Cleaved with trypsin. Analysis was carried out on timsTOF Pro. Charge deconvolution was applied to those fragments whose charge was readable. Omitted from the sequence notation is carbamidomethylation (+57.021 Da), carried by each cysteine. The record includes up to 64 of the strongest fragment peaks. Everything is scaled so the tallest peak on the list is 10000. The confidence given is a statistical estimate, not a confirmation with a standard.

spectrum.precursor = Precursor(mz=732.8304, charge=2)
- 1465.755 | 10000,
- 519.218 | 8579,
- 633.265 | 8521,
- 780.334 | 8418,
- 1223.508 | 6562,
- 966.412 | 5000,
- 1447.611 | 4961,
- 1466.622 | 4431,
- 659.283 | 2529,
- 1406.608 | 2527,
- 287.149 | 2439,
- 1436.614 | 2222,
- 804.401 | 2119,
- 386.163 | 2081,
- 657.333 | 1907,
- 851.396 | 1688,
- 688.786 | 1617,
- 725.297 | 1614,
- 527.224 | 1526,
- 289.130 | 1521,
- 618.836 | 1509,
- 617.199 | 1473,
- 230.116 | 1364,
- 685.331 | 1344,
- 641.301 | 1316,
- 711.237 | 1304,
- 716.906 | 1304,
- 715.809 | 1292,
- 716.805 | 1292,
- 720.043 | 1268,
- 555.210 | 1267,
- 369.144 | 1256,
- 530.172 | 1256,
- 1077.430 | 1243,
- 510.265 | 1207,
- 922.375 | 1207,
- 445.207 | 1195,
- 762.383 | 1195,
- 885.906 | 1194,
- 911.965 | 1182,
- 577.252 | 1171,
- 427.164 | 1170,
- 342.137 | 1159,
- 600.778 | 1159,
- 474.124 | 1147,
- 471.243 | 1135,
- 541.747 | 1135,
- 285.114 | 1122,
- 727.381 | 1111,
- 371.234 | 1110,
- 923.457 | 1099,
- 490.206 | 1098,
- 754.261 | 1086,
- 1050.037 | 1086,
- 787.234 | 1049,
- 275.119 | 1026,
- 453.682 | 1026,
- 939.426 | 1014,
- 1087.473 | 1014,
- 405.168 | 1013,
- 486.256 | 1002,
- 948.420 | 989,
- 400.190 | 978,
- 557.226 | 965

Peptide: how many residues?
11 residues.

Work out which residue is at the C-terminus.
K (lysine).

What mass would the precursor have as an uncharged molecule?
1463.646 Da, found by subtracting 1.00728 from the m/z and multiplying the difference by 2.

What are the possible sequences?
1. LQEQWFNPDCK (99%)

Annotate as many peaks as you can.
519.218	y(4)
633.265	y(5)
780.334	y(6)
1223.508	y(9)
966.412	y(7)
386.163	QEQ internal
657.333	a(5)
289.130	y(2)-H2O
685.331	b(5)